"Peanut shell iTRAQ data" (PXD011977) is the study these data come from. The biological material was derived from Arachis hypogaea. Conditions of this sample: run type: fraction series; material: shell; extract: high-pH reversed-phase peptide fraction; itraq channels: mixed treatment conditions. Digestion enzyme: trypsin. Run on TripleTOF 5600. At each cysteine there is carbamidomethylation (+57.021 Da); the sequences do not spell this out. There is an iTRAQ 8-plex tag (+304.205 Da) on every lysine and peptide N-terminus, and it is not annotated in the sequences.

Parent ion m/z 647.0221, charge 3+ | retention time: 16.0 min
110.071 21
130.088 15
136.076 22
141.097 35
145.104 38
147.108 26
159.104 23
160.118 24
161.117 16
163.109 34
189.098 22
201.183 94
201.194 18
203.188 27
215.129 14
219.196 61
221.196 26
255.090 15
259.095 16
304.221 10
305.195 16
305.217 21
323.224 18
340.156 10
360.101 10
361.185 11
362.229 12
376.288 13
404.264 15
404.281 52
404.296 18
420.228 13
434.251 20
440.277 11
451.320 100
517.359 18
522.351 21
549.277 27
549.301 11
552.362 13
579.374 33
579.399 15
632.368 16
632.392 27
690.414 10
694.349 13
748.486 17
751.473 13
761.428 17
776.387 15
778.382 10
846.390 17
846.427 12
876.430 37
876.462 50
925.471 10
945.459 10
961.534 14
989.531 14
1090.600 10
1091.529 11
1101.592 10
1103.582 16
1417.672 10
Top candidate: VLDEDLNEQGAK
Conf.: 0.99
Modified residues: only the fixed ones
Theoretical neutral mass: 1938.0519 Da
Mass error: -3.9 ppm
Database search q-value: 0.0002
Protein: NADPH--cytochrome P450 reductase (Ahy_A08g038561, A0A445BTS8)
Residues whose order the peaks leave open: E8-Q9
Interpreted peaks:
- internal-DED, 360.101
- a1, 376.288
- b1, 404.281
- y1, 451.320
- b2, 517.359
- y2, 522.351
- y3, 579.374
- b3, 632.392
- y4-NH3, 690.414
- b4, 761.428
- b5, 876.462
- b6, 989.531
- b7, 1103.582